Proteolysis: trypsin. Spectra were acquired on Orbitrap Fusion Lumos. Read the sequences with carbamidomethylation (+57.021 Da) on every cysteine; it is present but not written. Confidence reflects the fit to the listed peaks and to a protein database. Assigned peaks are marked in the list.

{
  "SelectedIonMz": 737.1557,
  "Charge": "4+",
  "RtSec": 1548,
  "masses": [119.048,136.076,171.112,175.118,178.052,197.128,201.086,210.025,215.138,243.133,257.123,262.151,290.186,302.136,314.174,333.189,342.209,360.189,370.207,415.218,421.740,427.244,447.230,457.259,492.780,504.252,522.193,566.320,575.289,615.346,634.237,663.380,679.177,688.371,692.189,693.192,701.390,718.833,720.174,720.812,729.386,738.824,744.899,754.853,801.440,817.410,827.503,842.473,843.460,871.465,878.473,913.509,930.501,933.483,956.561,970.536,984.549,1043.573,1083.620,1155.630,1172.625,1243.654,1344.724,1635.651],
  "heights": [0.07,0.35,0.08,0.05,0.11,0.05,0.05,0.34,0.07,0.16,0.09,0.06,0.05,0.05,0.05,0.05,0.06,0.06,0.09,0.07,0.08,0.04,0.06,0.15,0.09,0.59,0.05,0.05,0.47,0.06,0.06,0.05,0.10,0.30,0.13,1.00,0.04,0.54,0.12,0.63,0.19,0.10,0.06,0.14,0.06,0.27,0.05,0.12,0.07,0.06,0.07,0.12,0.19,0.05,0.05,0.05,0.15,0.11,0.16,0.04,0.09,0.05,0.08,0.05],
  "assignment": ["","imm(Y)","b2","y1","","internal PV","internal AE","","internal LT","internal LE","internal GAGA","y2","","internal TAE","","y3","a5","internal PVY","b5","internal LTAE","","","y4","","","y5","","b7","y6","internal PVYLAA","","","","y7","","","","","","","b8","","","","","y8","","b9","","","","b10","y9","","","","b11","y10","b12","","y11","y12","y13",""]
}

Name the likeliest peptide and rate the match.
IGAGAPVYLAAVLEYLTAEILELAGNASR 0.99

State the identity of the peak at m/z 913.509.
mz=913.509; ion=b10; description=the first 10 residues (IGAGAPVYLA), charge 1+